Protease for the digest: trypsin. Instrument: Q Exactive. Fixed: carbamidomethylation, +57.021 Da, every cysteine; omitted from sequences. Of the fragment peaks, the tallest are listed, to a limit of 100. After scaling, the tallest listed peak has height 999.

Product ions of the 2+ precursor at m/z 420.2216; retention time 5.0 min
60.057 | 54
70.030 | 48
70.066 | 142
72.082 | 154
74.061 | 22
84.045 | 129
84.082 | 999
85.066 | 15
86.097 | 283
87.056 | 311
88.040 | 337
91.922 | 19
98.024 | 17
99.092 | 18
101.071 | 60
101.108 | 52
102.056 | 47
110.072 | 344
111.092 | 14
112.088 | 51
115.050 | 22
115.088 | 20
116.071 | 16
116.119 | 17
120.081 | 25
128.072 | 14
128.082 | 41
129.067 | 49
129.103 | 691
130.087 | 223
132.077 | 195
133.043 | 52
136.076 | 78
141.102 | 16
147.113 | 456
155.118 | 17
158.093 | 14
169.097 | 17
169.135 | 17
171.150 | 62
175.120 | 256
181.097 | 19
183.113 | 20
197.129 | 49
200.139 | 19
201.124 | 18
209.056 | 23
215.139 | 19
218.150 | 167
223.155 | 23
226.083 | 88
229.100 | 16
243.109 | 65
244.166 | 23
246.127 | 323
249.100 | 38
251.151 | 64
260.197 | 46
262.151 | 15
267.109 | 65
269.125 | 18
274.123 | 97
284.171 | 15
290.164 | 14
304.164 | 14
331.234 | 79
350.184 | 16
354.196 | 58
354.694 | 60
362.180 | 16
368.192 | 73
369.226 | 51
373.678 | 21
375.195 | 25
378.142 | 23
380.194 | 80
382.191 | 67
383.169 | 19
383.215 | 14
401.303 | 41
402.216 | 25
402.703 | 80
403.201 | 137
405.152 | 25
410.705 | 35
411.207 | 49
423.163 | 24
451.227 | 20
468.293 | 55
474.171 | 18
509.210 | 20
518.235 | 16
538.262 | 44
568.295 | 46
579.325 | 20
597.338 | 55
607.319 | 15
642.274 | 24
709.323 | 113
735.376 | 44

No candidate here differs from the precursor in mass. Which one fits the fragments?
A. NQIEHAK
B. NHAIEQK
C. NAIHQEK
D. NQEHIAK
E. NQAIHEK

The answer is NQEHIAK, option D. For the b and y ions, the match counts are 4 for A, 1 for B, 1 for C, 7 for D and 3 for E.

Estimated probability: 99%
Interpreted peaks: 84.08 = Imm-K-NH3, 129.10 = y1-H2O, 147.11 = y1, 110.07 = Imm-H, 87.06 = a1, 86.10 = Imm-L/I, 130.09 = y1-NH3, 218.15 = y2, 84.05 = Imm-E-H2O, 226.08 = b2-NH3, 380.19 = int. EHI, 331.23 = y3, 243.11 = b2, 101.07 = Imm-Q, 354.20 = y6-H2O 2+, 468.29 = y4, 597.34 = y5, 101.11 = Imm-K, 102.06 = Imm-E, 579.33 = y5-H2O, 509.21 = b4, 200.14 = y2-H2O, 201.12 = y2-NH3, 362.18 = int. EHI-H2O, 290.16 = y5-H2O 2+